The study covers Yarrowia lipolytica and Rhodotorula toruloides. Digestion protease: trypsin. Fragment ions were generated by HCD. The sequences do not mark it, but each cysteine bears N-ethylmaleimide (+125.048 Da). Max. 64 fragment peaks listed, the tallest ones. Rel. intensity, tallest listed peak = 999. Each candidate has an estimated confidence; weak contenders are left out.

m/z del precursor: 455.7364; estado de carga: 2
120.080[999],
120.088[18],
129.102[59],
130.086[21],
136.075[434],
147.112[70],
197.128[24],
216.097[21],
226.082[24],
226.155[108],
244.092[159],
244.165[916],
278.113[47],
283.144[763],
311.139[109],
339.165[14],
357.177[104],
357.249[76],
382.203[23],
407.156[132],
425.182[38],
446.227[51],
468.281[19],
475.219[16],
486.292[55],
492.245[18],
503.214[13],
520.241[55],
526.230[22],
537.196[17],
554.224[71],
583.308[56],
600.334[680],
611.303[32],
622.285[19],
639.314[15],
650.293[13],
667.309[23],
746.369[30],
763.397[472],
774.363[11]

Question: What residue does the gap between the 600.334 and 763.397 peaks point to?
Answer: Subtraction gives 163.063, which matches the residue mass of tyrosine (Y) (163.063).

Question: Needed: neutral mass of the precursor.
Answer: First m/z − 1.00728, then × 2: 909.458 Da.

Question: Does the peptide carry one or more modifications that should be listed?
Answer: Nope.

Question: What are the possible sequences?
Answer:
1) FYNEIPK, 0.99

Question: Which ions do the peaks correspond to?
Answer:
ion	m/z
F immonium	120.080
y1-H2O	129.102
y1-NH3	130.086
Y immonium	136.075
y1	147.112
int. NE-CO	216.097
int. NE-H2O	226.082
y2-H2O	226.155
int. NE	244.092
y2	244.165
int. YN	278.113
a2	283.144
b2	311.139
int. NEI-H2O	339.165
int. NEI	357.177
y3	357.249
y6^2+	382.203
int. YNE	407.156
b3	425.182
y4-H2O	468.281
y4	486.292
int. YNEI	520.241
a4	526.230
b4-NH3	537.196
b4	554.224
y5-NH3	583.308
y5	600.334
a5	639.314
b5	667.309
y6-NH3	746.369
y6	763.397

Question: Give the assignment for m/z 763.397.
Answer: Ion y6 is the peak at m/z 763.397: the last 6 residues (YNEIPK), charge 1+.

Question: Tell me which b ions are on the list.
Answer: b2, b3, b4 and b5.

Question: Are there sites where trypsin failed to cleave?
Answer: Count: 0.

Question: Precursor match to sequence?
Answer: The expected m/z is 455.7371, making the error -1.5 ppm.